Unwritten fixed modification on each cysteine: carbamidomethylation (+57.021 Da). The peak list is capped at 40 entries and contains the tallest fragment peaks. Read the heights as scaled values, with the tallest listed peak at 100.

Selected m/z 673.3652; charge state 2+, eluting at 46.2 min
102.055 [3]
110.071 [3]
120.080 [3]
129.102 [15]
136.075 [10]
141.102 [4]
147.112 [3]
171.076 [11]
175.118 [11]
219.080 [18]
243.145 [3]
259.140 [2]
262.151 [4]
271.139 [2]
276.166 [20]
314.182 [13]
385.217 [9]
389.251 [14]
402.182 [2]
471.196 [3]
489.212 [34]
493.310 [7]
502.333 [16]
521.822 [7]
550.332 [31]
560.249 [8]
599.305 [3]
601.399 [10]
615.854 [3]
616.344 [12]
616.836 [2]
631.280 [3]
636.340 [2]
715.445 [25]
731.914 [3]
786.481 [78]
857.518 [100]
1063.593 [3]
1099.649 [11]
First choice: DMK[+114.0429]AANVLITR, very strong, 99%
Modifications: a diglycine remnant of ubiquitin on K3
Precursor error: -1.9 ppm
Matched intensity: 80%
Source protein: Cyclin-dependent kinase 9 (Cdk9, Q99J95)
Organism: Mus musculus
Peak annotations: 175.12 y1, 276.17 y2, 389.25 y3, 502.33 y4, 601.40 y5, 715.45 y6, 786.48 y7, 857.52 y8, 1099.65 y9, 550.33 y9(2+), 615.85 y10(2+), 489.21 b3, 560.25 b4, 631.28 b5, 259.14 y2-17, 471.20 b3-18, 219.08 a2, 314.18 internal-K[+114.0429]A, 385.22 internal-K[+114.0429]AA

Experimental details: The sample comes from Mus musculus. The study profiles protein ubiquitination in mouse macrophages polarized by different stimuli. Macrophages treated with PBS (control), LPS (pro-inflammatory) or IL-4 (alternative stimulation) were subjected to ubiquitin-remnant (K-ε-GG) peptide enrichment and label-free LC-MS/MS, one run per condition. Digestion: trypsin. Note that the data were acquired on Q Exactive with HCD fragmentation.